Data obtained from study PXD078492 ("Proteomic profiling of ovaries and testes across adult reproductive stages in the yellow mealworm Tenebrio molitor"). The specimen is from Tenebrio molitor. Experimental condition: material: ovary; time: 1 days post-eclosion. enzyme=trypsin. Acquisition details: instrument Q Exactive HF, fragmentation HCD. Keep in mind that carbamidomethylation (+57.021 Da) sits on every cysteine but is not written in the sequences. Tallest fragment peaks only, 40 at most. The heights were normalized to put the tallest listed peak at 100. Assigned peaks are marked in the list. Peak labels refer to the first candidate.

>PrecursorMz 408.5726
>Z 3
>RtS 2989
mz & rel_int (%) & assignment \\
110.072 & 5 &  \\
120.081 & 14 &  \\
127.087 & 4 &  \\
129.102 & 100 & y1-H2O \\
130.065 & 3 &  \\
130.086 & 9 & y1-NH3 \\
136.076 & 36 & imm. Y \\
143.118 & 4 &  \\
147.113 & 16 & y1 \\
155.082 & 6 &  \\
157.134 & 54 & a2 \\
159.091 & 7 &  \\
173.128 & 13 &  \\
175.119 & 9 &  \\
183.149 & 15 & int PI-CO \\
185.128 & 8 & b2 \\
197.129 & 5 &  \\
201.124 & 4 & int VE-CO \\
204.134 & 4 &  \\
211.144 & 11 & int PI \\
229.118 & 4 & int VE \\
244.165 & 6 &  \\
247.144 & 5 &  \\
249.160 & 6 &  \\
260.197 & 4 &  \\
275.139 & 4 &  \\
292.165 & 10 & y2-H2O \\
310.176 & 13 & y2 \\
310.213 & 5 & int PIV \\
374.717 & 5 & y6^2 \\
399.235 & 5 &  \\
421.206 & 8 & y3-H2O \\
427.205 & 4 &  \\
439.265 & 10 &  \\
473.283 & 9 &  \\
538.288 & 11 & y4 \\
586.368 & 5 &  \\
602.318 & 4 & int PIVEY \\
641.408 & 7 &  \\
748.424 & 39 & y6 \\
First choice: AIYKPIVEYK
Est. probability: 0.99
Modifications: none
Calculated monoisotopic mass: 1222.6962 Da
Backbone bonds with an ion: 5 of 9
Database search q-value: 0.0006
Protein: Apolipophorin (GEV33_014302, A0A8J6LD42)
Location: 1089-1098
Taxon: Tenebrio molitor